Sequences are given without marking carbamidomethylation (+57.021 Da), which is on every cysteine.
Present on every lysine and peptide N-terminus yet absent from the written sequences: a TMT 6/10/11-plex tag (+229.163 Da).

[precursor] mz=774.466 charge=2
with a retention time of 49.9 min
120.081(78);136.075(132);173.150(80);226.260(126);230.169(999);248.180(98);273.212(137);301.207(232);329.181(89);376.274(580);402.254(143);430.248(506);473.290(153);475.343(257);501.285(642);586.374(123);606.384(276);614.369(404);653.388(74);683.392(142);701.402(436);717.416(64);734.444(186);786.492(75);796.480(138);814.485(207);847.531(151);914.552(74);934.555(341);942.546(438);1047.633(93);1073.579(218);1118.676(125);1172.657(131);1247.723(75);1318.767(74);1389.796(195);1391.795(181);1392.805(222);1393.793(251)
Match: AEAISLQMVK - 99%
Modifications: only the fixed ones
Theoretical neutral mass: 1546.9158 Da
Explained intensity: 83%
Cleavages seen: 9 of 9
Observed mass: 1546.917 Da
Stretches of unproven order: none
Fragment annotation: 376.274 y1 +K; 475.343 y2 +V; 606.384 y3 +M; 734.444 y4 +Q; 847.531 y5 +L; 934.555 y6 +S; 1047.633 y7 +I; 1118.676 y8 +A; 1247.723 y9 +E; 301.207 b1 +A; 430.248 b2 +E; 501.285 b3 +A; 614.369 b4 +I; 701.402 b5 +S; 814.485 b6 +L; 942.546 b7 +Q; 1073.579 b8 +M; 1172.657 b9 +V; 717.416 y4-NH3; 683.392 b5-H2O; 796.480 b6-H2O; 273.212 a1; 402.254 a2; 473.290 a3; 586.374 a4; 786.492 a6; 914.552 a7; 329.181 int(SLQ); 230.169 whole tag

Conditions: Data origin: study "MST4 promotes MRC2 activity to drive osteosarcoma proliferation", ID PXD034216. Species sampled: Homo sapiens. The digesting enzyme was trypsin. Instrument: Orbitrap Fusion (fragmentation by HCD).